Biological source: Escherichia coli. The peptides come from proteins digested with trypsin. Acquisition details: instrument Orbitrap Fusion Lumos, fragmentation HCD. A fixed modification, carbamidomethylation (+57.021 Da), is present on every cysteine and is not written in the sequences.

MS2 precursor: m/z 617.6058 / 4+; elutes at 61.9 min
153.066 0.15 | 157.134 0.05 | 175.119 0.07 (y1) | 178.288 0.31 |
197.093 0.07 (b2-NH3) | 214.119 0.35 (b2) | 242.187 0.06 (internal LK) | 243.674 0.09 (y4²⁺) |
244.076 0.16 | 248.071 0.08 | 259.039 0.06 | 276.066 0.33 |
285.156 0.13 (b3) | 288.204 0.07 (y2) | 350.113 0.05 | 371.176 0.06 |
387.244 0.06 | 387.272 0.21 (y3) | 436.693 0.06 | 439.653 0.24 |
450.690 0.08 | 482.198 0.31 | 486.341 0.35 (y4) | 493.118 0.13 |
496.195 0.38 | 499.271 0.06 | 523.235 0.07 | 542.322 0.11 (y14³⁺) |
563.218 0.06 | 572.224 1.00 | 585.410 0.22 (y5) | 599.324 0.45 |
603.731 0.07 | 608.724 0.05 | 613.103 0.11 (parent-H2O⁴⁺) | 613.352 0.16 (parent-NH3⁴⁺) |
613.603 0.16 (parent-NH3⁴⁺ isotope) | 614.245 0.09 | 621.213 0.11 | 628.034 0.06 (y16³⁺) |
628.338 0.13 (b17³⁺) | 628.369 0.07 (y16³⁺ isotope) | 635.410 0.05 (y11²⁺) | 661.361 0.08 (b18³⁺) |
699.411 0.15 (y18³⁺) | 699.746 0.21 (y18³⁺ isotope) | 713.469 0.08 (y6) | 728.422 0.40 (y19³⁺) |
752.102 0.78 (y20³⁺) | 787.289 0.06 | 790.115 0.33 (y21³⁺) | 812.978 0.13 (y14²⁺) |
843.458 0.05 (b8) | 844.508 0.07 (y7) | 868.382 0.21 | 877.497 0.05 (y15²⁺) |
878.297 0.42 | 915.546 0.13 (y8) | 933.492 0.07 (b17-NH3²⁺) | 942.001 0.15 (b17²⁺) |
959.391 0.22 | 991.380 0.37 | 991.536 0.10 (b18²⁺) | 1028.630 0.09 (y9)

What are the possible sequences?
VNASTLKEPEEIKLAMQVVVLR (almost certain)

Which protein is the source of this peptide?
Glycine--tRNA ligase beta subunit (glyS, P67031), residues 601 to 622.